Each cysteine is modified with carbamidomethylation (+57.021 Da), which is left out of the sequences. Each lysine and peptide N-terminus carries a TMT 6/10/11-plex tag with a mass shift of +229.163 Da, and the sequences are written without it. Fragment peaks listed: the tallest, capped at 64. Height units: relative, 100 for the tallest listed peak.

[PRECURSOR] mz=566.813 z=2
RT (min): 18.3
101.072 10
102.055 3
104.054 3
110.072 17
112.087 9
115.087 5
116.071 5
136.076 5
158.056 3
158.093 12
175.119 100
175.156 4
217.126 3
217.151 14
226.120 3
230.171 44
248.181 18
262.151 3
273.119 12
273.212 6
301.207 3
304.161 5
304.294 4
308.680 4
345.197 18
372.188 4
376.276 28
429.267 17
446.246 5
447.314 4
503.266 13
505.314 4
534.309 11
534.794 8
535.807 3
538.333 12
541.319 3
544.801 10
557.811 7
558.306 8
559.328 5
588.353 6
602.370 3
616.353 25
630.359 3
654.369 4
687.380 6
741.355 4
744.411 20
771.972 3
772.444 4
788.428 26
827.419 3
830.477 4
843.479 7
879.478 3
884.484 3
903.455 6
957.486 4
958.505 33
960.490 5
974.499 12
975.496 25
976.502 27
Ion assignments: 175.12 is y1 +R; 630.36 is y5; 687.38 is y6 +G; 788.43 is y7 +T; 345.20 is b1 +D; 446.25 is b2 +T; 503.27 is b3 +G; 616.35 is b4 +I; 744.41 is b5 +Q; 843.48 is b6 +V; 958.51 is b7 +D; 158.09 is y1-NH3; 273.12 is y2-NH3; 372.19 is y3-NH3; 588.35 is a4; 557.81 is prec-H2O++; 101.07 is imm(Q); 112.09 is imm(R-NH3); 230.17 is intact tag
Top hit: DTGIQVDR [very strong, 99%]
Elemental formula: C44[13C]4H82N13[15N]O17; Intensity explained: 52%; Backbone bonds with an ion: 7 of 7; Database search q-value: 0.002; Source protein: Nitric oxide synthase 1 (Nos1, P29476); Location: 230-237; Taxon: Rattus norvegicus; Observed mass: 1131.611 Da; Order not fixed by the main ion series: none

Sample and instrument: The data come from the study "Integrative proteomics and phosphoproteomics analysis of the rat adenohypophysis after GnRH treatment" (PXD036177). Material from Rattus norvegicus was analysed. Conditions of this sample: material: adenohypophysis; multiplexed conditions: negative control and GnRH (gonadorelin) treated. Enzymatic digestion was performed using trypsin. Note that the data were acquired on Q Exactive HF with HCD fragmentation.